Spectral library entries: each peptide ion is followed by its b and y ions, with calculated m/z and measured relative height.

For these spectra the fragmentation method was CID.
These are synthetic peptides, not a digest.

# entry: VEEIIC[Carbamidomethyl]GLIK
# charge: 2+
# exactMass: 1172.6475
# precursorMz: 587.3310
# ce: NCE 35
m/z        Abundance  Ion
--------------------------------
229.118    34         b2+
260.197    9          y2+
352.212    3          y6++
358.161    31         b3+
373.281    3          y3+
430.302    21         y4+
471.245    36         b4+
473.276    6          y8++
537.797    7          y9++
590.333    1          y5+
703.417    80         y6+
744.360    10         b6+
801.381    2          b7+
816.501    39         y7+
914.465    15         b8+
945.544    100        y8+
1027.549   19         b9+
1074.586   4          y9+

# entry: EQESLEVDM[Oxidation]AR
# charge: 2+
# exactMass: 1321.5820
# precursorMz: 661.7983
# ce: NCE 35
m/z        Abundance  Ion
--------------------------------
246.156    4          y2+
258.108    3          b2+
368.668    11         y6++
387.151    2          b3+
393.191    9          y3+
468.726    1          y8++
474.183    1          b4+
508.218    73         y4+
533.248    7          y9++
587.267    6          b5+
597.277    3          y10++
607.287    69         y5+
716.310    5          b6+
736.329    100        y6+
815.378    6          b7+
849.413    23         y7+
930.405    3          b8+
936.445    24         y8+
1065.488   14         y9+
1077.440   1          b9+
1148.478   8          b10+

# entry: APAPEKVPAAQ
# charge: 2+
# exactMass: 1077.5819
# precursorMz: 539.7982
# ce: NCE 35
m/z        Abundance  Ion
--------------------------------
169.097    11         b2+
218.114    7          y2+
240.134    26         b3+
289.151    1          y3+
297.666    1          b6++
337.187    2          b4+
386.203    39         y4+
395.727    2          b8++
420.235    75         y8++
431.245    4          b9++
455.753    32         y9++
466.230    12         b5+
485.272    7          y5+
504.280    41         y10++
594.325    5          b6+
613.367    10         y6+
693.393    35         b7+
742.409    7          y7+
790.446    2          b8+
839.462    100        y8+
861.483    16         b9+
910.499    26         y9+
932.520    36         b10+

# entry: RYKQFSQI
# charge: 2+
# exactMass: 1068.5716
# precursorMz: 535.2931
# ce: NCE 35
m/z        Abundance  Ion
--------------------------------
260.160    16         y2+
288.666    2          b4++
320.172    21         b2+
347.193    11         y3+
362.200    2          b5++
405.716    7          b6++
448.267    47         b3+
457.243    2          y7++
469.746    100        b7++
494.261    10         y4+
576.325    41         b4+
622.320    7          y5+
723.394    50         b5+
750.414    4          y6+
810.426    34         b6+
913.478    3          y7+
938.484    3          b7+

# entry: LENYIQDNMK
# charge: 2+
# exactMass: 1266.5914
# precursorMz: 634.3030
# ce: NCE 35
m/z        Abundance  Ion
--------------------------------
243.134    23         b2+
278.153    8          y2+
357.177    16         b3+
374.687    3          y6++
392.196    15         y3+
456.218    2          y7++
507.223    34         y4+
513.240    18         y8++
520.240    33         b4+
577.761    9          y9++
748.366    90         y6+
761.383    13         b6+
876.410    11         b7+
911.429    37         y7+
990.453    3          b8+
1025.472   100        y8+
1121.493   6          b9+
1154.515   5          y9+

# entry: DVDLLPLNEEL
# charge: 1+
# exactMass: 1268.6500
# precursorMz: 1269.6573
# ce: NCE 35
m/z        Abundance  Ion
--------------------------------
556.298    3          b5+
653.350    1          b6+
714.367    100        y6+
766.435    3          b7+
827.451    11         y7+
880.477    4          b8+
940.535    3          y8+
1009.520   17         b9+
1055.562   4          y9+
1138.563   19         b10+

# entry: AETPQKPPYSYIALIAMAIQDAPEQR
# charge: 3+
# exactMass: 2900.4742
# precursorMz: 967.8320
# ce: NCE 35
m/z        Abundance  Ion
--------------------------------
303.178    5          y2+
529.273    75         y4+
600.310    10         y5+
655.341    3          b6+
688.348    1          b12++
715.337    12         y6+
723.867    2          b13++
780.409    3          b14++
820.445    1          y15++
836.951    5          b15++
843.396    11         y7+
849.446    1          b8+
872.469    4          b16++
901.977    2          y16++
937.990    4          b17++
945.493    4          y17++
956.480    10         y8+
973.508    6          b18++
1027.025   1          y18++
1027.517   5          y9+
1030.050   6          b19++
1075.551   2          y19++
1094.080   4          b20++
1099.542   2          b10+
1124.078   3          y20++
1151.593   16         b21++
1158.557   4          y10+
1187.112   100        b22++
1188.125   84         y21++
1229.594   3          y11+
1235.638   1          b23++
1300.159   2          b24++
1300.681   4          y23++
1364.189   2          b25++
1672.895   2          b15+

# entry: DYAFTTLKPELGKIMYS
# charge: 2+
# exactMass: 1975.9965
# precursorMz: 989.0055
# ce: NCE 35
m/z        Abundance  Ion
--------------------------------
350.135    6          b3+
400.154    1          y3+
497.203    3          b4+
513.238    1          y4+
583.790    1          b10++
598.251    5          b5+
639.860    2          y11++
641.333    3          y5+
690.384    2          y12++
698.354    5          y6+
699.298    5          b6+
732.890    2          b13++
740.908    3          y13++
789.432    11         b14++
811.438    5          y7+
812.383    10         b7+
814.442    6          y14++
849.960    4          y15++
854.953    10         b15++
931.492    100        y16++
936.484    38         b16++
940.481    5          y8+
1037.534   31         y9+
1165.629   14         y10+
1166.573   10         b10+
1278.713   7          y11+
1279.657   7          b11+
1336.678   3          b12+
1379.760   5          y12+
1464.773   5          b13+
1480.808   5          y13+
1577.857   3          b14+
1627.876   1          y14+

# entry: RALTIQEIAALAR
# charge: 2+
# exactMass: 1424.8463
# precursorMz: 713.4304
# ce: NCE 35
m/z        Abundance  Ion
--------------------------------
228.146    2          b2+
246.156    4          y2+
307.703    1          y6++
341.230    5          b3+
342.214    15         b6++
359.240    8          y3+
406.735    20         b7++
430.277    11         y4+
442.277    13         b4+
463.277    25         b8++
492.795    2          y9++
498.795    18         b9++
501.314    14         y5+
534.314    12         b10++
555.361    20         b5+
590.856    3          b11++
599.861    3          y11++
614.398    87         y6+
626.375    4          b12++
635.380    2          y12++
683.420    47         b6+
743.441    18         y7+
812.462    100        b7+
871.500    36         y8+
925.547    24         b8+
984.584    26         y9+
996.584    36         b9+
1067.621   68         b10+
1085.631   27         y10+
1180.705   34         b11+
1198.715   35         y11+
1251.742   65         b12+
1269.753   58         y12+

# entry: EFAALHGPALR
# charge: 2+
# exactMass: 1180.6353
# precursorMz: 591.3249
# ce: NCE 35
m/z        Abundance  Ion
--------------------------------
175.119    3          y1+
277.118    6          b2+
288.203    2          y2+
325.690    13         y6++
348.155    6          b3+
382.232    6          y7++
417.751    13         y8++
419.193    11         b4+
453.269    28         y9++
456.293    21         y4+
504.269    8          b10++
513.314    100        y5+
526.804    20         y10++
532.277    11         b5+
650.373    98         y6+
669.336    37         b6+
726.357    10         b7+
763.457    29         y7+
834.494    13         y8+
894.447    1          b9+
905.532    9          y9+
1007.531   9          b10+

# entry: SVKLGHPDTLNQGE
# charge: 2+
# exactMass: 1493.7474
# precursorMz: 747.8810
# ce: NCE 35
m/z        Abundance  Ion
--------------------------------
315.203    7          b3+
333.140    5          y3+
360.214    2          b7++
417.727    2          b8++
428.287    11         b4+
447.183    10         y4+
468.251    1          b9++
485.308    8          b5+
505.731    3          y9++
534.241    4          y10++
560.267    9          y5+
581.814    17         b11++
590.783    13         y11++
622.367    100        b6+
645.844    48         b12++
654.831    53         y12++
661.315    27         y6+
674.354    60         b13++
704.365    27         y13++
719.420    16         b7+
776.342    3          y7+
834.447    28         b8+
873.395    93         y8+
935.495    7          b9+
1010.454   14         y9+
1048.579   42         b10+
1067.475   19         y10+
1162.621   23         b11+
1180.559   20         y11+
1290.680   1          b12+
1308.654   3          y12+
1347.702   3          b13+